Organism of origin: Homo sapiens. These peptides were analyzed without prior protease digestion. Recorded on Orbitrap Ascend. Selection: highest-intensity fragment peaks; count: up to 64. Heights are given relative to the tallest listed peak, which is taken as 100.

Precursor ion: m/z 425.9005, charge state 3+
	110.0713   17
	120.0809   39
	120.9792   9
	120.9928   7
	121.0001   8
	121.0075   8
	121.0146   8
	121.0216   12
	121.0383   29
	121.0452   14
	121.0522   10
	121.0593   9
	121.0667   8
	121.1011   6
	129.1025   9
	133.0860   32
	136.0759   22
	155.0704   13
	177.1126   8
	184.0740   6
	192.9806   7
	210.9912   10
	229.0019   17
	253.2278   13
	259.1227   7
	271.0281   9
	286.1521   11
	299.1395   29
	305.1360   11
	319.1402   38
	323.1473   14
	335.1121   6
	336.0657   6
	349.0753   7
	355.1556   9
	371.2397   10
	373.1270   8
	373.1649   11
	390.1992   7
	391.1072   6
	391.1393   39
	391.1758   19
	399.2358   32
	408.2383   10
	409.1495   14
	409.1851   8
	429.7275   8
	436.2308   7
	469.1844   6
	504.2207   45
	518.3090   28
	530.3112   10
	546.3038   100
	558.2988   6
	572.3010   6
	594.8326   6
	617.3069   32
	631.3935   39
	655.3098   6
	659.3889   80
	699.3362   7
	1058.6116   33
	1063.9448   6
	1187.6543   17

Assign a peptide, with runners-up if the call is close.
- RELFLLGQHY: 0.99

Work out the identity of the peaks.
m/z 319.14: y2
m/z 504.22: y4
m/z 617.31: y5
m/z 286.15: b2
m/z 399.24: b3
m/z 546.30: b4
m/z 659.39: b5
m/z 371.24: a3
m/z 518.31: a4
m/z 631.39: a5
m/z 323.15: int GQH
m/z 436.23: int LGQH
m/z 110.07: immonium H
m/z 120.08: immonium F
m/z 136.08: immonium Y

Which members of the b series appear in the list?
b2, b3, b4 and b5.

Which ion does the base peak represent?
The signal at m/z 546.3038 corresponds to b4, namely the first 4 residues (RELF), charge 1+.

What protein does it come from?
KIF-binding protein (KIFBP, Q96EK5), residues 393 to 402.